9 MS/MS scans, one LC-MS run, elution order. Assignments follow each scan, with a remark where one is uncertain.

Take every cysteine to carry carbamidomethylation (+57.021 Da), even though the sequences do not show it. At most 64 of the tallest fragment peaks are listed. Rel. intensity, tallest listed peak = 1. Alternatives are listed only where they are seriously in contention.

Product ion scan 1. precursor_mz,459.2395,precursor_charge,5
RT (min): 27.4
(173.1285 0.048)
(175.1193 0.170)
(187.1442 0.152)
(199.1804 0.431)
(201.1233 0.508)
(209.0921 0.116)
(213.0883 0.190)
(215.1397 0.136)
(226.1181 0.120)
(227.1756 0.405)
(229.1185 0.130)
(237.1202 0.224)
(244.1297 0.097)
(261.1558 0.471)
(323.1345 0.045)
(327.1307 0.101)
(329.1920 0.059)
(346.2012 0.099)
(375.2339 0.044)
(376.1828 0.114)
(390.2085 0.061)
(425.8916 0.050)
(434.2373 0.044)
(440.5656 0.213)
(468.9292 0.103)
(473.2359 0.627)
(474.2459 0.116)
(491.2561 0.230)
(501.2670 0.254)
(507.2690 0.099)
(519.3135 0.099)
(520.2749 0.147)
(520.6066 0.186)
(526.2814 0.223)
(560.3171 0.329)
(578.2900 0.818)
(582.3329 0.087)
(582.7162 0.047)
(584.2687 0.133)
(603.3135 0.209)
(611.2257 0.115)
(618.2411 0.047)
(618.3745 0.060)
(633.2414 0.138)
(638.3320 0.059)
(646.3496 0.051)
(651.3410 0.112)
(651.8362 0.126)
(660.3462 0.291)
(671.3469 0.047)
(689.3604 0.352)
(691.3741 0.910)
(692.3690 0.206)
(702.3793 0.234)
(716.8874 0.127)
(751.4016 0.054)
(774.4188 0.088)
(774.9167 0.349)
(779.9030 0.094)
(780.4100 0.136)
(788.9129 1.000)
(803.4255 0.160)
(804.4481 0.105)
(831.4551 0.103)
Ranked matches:
1) ATRVPGHEDRVTISGLEPDNK as its M+1 isotope, probability 0.90
Chemical formula: C96H159N31O34 | Organism: Homo sapiens
Interpreted peaks:
m/z 261.1558: y2
m/z 376.1828: y3
m/z 473.2359: y4
m/z 237.1202: y4++
m/z 329.1920: b3
m/z 582.3329: b6
m/z 660.3462: b12++
m/z 440.5656: b12+++
m/z 716.8874: b13++
m/z 507.2690: b14+++
m/z 788.9129: b15++
m/z 526.2814: b15+++
m/z 244.1297: y2-NH3
m/z 584.2687: y5-H2O
m/z 651.3410: b12-H2O++
m/z 651.8362: b12-NH3++
m/z 751.4016: b14-H2O++
m/z 779.9030: b15-H2O++
m/z 173.1285: internal-VT-CO
m/z 187.1442: internal-TI-CO
m/z 201.1233: internal-VT
m/z 213.0883: internal-PD
m/z 215.1397: internal-TI
m/z 327.1307: internal-PDN
m/z 780.4100: b15-H2O++ isotope

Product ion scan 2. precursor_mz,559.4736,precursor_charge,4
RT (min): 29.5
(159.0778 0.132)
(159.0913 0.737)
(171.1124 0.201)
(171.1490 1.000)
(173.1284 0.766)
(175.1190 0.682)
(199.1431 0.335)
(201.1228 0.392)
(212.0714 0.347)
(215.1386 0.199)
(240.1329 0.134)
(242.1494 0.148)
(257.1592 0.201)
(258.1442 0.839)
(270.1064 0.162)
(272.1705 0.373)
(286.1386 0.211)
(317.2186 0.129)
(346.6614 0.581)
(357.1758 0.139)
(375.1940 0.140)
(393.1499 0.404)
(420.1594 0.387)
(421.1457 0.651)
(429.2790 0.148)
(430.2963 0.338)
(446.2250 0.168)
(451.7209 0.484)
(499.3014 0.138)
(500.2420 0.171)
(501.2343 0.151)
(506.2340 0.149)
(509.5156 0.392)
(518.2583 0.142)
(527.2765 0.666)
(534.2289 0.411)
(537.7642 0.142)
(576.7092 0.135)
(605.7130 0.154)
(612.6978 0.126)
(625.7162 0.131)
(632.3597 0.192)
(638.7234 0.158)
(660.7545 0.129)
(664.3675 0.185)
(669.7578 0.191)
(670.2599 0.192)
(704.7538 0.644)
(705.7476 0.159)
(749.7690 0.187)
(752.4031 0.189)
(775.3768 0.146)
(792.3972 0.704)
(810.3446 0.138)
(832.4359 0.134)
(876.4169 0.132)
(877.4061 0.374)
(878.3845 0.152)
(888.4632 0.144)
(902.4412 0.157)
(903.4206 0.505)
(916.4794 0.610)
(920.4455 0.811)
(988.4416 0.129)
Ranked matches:
1) QDGHLWCSTTSNYEQDQK + a calcium ion in place of two protons (+37.947 Da) (site open), probability 0.40
Interpreted peaks:
m/z 518.2583: y4
m/z 669.7578: y11++
m/z 749.7690: y12++
m/z 257.1592: y2-H2O
m/z 258.1442: y2-NH3
m/z 500.2420: y4-H2O
m/z 501.2343: y4-NH3
m/z 660.7545: y11-H2O++
m/z 420.1594: b4-H2O
m/z 421.1457: b4-NH3
m/z 534.2289: b5-NH3
m/z 159.0913: immonium W
m/z 670.2599: y11++ isotope

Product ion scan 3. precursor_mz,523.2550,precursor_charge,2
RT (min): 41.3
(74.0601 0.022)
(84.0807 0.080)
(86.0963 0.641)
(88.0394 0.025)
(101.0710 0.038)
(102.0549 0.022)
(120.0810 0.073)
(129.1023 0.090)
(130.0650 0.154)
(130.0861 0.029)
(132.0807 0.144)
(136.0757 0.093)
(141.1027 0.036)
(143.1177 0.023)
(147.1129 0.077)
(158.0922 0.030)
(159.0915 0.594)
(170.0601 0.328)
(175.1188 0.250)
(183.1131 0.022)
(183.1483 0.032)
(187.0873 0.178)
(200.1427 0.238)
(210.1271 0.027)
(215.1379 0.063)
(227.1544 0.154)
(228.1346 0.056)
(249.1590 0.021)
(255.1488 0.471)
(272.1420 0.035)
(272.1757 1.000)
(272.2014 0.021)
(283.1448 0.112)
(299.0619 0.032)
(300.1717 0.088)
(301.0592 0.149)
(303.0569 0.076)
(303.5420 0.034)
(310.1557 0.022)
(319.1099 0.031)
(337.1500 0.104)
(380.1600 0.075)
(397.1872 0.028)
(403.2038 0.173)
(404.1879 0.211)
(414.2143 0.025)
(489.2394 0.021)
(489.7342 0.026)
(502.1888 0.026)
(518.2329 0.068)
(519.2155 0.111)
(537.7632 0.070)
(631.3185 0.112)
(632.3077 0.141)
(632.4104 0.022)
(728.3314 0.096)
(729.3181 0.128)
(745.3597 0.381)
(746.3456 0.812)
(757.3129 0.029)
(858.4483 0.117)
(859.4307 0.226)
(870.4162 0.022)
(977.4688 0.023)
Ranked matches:
1) WINLDNN(deam)R, probability 0.75
2) WINLDN(deam)NR, probability 0.20
Organism: Homo sapiens
Interpreted peaks (best match):
m/z 175.1188: y1
m/z 404.1879: y3
m/z 519.2155: y4
m/z 632.3077: y5
m/z 746.3456: y6
m/z 859.4307: y7
m/z 300.1717: b2
m/z 414.2143: b3
m/z 158.0922: y1-NH3
m/z 502.1888: y4-NH3
m/z 728.3314: y6-H2O
m/z 729.3181: y6-NH3
m/z 397.1872: b3-NH3
m/z 272.1757: a2
m/z 228.1346: internal-IN
m/z 86.0963: immonium L/I
m/z 88.0394: immonium D
m/z 159.0915: immonium W

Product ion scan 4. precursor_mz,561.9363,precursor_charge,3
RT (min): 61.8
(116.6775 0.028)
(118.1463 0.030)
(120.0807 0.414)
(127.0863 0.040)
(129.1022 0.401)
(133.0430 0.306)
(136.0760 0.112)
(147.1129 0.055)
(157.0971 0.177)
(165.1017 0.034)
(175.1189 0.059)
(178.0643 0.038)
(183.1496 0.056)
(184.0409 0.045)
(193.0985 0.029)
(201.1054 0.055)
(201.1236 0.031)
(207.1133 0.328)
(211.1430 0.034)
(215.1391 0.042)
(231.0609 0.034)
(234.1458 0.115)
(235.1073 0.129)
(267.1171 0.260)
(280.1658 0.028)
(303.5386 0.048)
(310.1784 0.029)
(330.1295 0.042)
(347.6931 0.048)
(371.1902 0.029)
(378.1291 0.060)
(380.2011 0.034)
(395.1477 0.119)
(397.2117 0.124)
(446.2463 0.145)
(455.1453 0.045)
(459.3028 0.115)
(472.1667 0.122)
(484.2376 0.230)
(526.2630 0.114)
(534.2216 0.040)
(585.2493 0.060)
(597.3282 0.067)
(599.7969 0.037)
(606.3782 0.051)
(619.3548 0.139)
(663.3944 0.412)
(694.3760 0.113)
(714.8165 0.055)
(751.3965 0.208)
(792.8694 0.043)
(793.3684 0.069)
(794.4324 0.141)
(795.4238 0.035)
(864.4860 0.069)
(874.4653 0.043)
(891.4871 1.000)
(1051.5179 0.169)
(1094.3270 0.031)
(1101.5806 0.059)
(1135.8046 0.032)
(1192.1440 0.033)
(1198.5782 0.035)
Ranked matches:
1) VGVN(deam)DFCPMGFGVKR, probability 0.98
Chemical formula: C74H114N20O21S2 | Organism: Homo sapiens
Interpreted peaks:
m/z 175.1189: y1
m/z 459.3028: y4
m/z 606.3782: y5
m/z 663.3944: y6
m/z 794.4324: y7
m/z 891.4871: y8
m/z 446.2463: y8++
m/z 1051.5179: y9
m/z 526.2630: y9++
m/z 1198.5782: y10
m/z 599.7969: y10++
m/z 714.8165: y12++
m/z 792.8694: y14++
m/z 157.0971: b2
m/z 371.1902: b4
m/z 874.4653: y8-NH3
m/z 129.1022: a2
m/z 231.0609: internal-N(deam)D
m/z 330.1295: internal-VN(deam)D
m/z 378.1291: internal-N(deam)DF
m/z 120.0807: immonium F
m/z 133.0430: immonium C(cam)
m/z 793.3684: y14++ isotope

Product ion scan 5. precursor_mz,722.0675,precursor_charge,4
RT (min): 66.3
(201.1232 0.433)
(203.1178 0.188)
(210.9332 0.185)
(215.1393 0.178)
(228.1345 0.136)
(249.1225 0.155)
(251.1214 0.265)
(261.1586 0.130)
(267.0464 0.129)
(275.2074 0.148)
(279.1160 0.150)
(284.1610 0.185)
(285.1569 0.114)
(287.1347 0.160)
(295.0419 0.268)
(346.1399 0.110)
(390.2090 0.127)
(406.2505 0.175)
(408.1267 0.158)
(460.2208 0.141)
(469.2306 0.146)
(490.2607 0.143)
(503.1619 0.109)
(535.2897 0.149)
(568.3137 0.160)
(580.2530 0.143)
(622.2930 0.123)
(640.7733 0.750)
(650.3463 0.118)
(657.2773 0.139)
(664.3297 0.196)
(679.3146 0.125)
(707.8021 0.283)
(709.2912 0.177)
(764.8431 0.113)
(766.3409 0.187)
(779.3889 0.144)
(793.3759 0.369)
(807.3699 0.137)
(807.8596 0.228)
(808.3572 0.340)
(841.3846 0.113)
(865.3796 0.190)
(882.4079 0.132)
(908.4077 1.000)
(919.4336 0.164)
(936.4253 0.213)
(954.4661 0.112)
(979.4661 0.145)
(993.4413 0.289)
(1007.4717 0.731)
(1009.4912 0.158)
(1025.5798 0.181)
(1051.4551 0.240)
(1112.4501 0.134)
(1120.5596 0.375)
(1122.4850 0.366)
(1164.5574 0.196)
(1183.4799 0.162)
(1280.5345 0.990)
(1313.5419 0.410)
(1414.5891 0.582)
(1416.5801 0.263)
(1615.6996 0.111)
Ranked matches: no confident match

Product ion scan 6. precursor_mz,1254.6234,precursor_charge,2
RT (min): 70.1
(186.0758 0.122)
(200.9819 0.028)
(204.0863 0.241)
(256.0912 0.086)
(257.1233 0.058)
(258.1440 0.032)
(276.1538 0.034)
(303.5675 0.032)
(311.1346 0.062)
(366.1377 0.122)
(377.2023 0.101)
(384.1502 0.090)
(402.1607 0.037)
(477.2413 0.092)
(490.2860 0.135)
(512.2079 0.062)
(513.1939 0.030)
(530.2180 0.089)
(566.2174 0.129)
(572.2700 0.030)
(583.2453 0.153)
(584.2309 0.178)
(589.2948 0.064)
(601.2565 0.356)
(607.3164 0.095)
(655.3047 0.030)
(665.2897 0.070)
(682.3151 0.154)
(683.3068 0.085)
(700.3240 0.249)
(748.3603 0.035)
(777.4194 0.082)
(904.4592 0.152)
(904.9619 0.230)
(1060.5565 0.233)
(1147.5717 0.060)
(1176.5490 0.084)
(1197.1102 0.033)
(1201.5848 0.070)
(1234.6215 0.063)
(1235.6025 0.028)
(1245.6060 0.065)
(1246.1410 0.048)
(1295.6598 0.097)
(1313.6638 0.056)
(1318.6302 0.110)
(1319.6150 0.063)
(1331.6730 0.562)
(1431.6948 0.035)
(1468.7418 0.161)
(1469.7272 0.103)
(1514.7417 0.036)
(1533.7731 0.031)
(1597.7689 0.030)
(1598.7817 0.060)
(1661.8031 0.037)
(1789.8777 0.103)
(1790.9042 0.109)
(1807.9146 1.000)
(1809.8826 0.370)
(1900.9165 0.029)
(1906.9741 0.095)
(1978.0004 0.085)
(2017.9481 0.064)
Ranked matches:
1) DGTQQAVPLEHPSSPW(kyn)GLNLTEK, probability 0.70
Interpreted peaks:
m/z 276.1538: y2
m/z 377.2023: y3
m/z 490.2860: y4
m/z 1469.7272: y13
m/z 1598.7817: y14
m/z 904.9619: y16++
m/z 1197.1102: y22++
m/z 402.1607: b4
m/z 530.2180: b5
m/z 601.2565: b6
m/z 700.3240: b7
m/z 1176.5490: b11
m/z 258.1440: y2-H2O
m/z 1790.9042: y16-H2O
m/z 256.0912: b3-H2O
m/z 384.1502: b4-H2O
m/z 512.2079: b5-H2O
m/z 513.1939: b5-NH3
m/z 583.2453: b6-H2O
m/z 584.2309: b6-NH3
m/z 682.3151: b7-H2O
m/z 683.3068: b7-NH3
m/z 1245.6060: p-H2O++
m/z 477.2413: internal-PLEH

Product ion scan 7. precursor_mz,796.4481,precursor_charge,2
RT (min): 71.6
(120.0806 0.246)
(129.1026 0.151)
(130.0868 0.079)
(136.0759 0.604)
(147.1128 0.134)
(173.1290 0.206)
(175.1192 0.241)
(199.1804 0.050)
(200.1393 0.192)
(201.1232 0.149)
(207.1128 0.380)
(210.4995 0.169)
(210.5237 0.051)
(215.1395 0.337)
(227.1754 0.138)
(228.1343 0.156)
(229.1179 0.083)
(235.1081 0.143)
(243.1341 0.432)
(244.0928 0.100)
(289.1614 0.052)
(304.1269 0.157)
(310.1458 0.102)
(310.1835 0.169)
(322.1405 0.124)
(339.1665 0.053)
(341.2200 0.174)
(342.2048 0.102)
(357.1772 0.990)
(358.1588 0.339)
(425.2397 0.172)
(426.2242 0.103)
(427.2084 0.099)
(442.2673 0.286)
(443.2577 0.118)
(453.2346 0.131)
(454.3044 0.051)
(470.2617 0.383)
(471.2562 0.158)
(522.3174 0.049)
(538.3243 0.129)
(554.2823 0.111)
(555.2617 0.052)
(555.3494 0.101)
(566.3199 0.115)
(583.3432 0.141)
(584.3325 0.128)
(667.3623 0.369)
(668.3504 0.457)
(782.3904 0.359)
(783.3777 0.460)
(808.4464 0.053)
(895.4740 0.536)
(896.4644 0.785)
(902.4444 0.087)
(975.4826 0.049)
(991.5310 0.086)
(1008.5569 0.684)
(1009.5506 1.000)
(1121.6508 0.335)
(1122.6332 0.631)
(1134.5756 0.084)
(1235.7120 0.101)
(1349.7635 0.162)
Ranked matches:
1) LENLLLLDLQ(deam)HNR, probability 0.50
2) LENLLLLDLQHN(deam)R, probability 0.20
Interpreted peaks (best match):
m/z 175.1192: y1
m/z 289.1614: y2
m/z 426.2242: y3
m/z 555.2617: y4
m/z 668.3504: y5
m/z 783.3777: y6
m/z 896.4644: y7
m/z 1009.5506: y8
m/z 1122.6332: y9
m/z 1235.7120: y10
m/z 1349.7635: y11
m/z 243.1341: b2
m/z 357.1772: b3
m/z 470.2617: b4
m/z 583.3432: b5
m/z 991.5310: y8-H2O
m/z 339.1665: b3-H2O
m/z 453.2346: b4-NH3
m/z 566.3199: b5-NH3
m/z 215.1395: a2
m/z 442.2673: a4
m/z 555.3494: a5
m/z 199.1804: internal-LL-CO
m/z 200.1393: internal-NL-CO
m/z 201.1232: internal-LD-CO
m/z 227.1754: internal-LL
m/z 228.1343: internal-NL
m/z 229.1179: internal-LD
m/z 244.0928: internal-EN
m/z 341.2200: internal-NLL
m/z 342.2048: internal-LLD
m/z 358.1588: internal-DLQ(deam)
m/z 454.3044: internal-NLLL

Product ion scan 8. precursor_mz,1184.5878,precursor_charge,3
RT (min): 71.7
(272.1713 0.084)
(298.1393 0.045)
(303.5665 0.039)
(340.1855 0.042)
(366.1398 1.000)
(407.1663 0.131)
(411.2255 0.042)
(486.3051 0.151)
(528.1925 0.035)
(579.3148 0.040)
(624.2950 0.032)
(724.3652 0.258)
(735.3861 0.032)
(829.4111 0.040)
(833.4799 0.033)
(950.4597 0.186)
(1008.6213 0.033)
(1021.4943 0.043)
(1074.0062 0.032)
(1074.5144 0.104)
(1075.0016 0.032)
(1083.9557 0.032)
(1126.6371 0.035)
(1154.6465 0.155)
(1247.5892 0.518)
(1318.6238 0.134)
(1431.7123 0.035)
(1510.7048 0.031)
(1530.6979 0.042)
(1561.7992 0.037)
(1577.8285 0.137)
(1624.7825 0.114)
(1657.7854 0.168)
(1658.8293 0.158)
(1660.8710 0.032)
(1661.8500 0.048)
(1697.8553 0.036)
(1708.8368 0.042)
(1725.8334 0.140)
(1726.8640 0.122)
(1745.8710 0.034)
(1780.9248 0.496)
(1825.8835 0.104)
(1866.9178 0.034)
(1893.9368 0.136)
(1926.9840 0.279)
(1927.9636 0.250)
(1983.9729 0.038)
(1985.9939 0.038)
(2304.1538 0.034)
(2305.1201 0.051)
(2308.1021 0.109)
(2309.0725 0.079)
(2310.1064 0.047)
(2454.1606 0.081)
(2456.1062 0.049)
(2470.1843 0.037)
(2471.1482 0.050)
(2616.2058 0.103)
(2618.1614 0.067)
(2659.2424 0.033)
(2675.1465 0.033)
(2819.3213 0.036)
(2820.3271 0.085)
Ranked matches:
1) RLGPVSALGMTAPEEDTPAPELAPEAPEPPEEPR as its M+1 isotope, probability 0.90
Chemical formula: C154H244N40O54S | Organism: Homo sapiens
Interpreted peaks:
m/z 272.1713: y2
m/z 724.3652: y6
m/z 950.4597: y8
m/z 1021.4943: y9
m/z 1247.5892: y11
m/z 624.2950: y11++
m/z 1318.6238: y12
m/z 1431.7123: y13
m/z 1657.7854: y15
m/z 829.4111: y15++
m/z 1825.8835: y17
m/z 1697.8553: y33++
m/z 1154.6465: b12
m/z 1624.7825: b16
m/z 1725.8334: b17
m/z 1893.9368: b19
m/z 2304.1538: b23
m/z 1708.8368: b17-NH3
m/z 1126.6371: a12
m/z 298.1393: internal-APE
m/z 340.1855: internal-PEL
m/z 411.2255: internal-APEL
m/z 579.3148: internal-PAPELA

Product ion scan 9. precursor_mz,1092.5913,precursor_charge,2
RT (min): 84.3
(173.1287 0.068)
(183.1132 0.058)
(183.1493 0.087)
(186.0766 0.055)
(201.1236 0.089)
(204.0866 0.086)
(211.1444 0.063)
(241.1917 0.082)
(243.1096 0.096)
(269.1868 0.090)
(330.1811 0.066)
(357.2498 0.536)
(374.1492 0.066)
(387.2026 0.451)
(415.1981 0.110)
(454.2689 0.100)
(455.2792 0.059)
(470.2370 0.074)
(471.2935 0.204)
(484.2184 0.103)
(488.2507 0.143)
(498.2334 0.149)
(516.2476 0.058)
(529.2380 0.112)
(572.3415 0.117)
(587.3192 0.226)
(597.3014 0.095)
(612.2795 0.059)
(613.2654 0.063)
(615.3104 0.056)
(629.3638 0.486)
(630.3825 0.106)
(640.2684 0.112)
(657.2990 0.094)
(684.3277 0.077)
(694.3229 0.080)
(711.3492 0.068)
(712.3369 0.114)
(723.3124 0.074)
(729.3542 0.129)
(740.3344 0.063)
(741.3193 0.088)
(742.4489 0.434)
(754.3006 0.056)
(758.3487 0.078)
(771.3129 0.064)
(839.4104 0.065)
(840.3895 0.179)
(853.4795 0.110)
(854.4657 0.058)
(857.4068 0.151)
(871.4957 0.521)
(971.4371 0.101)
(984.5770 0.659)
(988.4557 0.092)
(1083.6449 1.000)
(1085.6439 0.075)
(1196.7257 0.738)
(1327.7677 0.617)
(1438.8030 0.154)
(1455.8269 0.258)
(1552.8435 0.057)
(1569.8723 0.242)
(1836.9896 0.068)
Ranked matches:
1) VTFN(-nh3)GLNQMIVIELGTNPLK, probability 0.70
Interpreted peaks:
m/z 357.2498: y3
m/z 471.2935: y4
m/z 572.3415: y5
m/z 629.3638: y6
m/z 742.4489: y7
m/z 871.4957: y8
m/z 984.5770: y9
m/z 1083.6449: y10
m/z 1196.7257: y11
m/z 1327.7677: y12
m/z 1455.8269: y13
m/z 1569.8723: y14
m/z 1836.9896: y17
m/z 201.1236: b2
m/z 615.3104: b6
m/z 729.3542: b7
m/z 988.4557: b9
m/z 454.2689: y4-NH3
m/z 853.4795: y8-H2O
m/z 854.4657: y8-NH3
m/z 1438.8030: y13-NH3
m/z 1552.8435: y14-NH3
m/z 183.1132: b2-H2O
m/z 330.1811: b3-H2O
m/z 484.2184: b5-H2O
m/z 597.3014: b6-H2O
m/z 711.3492: b7-H2O
m/z 712.3369: b7-NH3
m/z 839.4104: b8-H2O
m/z 840.3895: b8-NH3
m/z 971.4371: b9-NH3
m/z 173.1287: a2
m/z 587.3192: a6
m/z 183.1493: internal-PL-CO
m/z 211.1444: internal-PL
m/z 243.1096: internal-NQ
m/z 374.1492: internal-NQM
m/z 415.1981: internal-FN(-nh3)GL

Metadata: Origin (species): Homo sapiens. Human aortic valve leaflets from heart transplant donors (controls) and from patients with calcific aortic valve disease, the latter split into noncalcified and calcified regions, were profiled by extracellular matrix proteomics to study hyalectan remodelling. This dataset holds the guanidine hydrochloride (core matrisome) extracts. Sample conditions: material: aortic valve leaflet; extract: 4 M guanidine hydrochloride extract (core matrisome), deglycosylated. The enzyme used for digestion was trypsin. Instrument = Q Exactive HF; fragmentation = HCD.